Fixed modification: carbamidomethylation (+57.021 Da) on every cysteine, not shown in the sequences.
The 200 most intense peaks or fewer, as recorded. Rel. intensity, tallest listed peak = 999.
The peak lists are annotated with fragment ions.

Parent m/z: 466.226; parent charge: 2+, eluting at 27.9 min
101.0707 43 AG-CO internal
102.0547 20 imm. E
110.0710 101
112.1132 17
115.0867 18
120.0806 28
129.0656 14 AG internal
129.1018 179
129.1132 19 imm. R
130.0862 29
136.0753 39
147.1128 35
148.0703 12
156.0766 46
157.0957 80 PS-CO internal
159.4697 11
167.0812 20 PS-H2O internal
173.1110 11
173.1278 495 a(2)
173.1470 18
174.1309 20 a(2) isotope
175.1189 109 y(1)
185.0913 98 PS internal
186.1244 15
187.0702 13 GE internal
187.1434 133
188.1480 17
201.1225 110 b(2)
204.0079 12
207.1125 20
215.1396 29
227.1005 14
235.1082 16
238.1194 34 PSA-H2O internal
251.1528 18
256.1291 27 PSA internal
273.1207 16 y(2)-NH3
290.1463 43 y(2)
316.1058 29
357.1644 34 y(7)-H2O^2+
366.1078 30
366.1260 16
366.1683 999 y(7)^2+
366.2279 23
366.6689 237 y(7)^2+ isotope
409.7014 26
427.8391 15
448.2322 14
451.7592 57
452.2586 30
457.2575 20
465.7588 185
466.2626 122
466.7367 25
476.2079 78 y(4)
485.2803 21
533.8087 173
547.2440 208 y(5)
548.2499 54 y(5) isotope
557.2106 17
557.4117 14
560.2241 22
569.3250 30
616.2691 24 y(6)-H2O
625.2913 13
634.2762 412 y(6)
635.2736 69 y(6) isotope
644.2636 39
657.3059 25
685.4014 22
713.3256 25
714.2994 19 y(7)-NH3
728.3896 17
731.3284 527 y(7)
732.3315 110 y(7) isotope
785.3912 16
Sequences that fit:
1. SLPSAGEDR, probability 99%
Formula: C37H62N12O16 | Share of listed intensity explained: 68% | Order taken from the database: S1-L2, G6-E7

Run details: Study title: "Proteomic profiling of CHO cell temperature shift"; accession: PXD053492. Sample species: Cricetulus griseus. Proteins were proteolysed with trypsin. The peptide ions were fragmented by HCD; the mass spectrometer was Orbitrap Eclipse.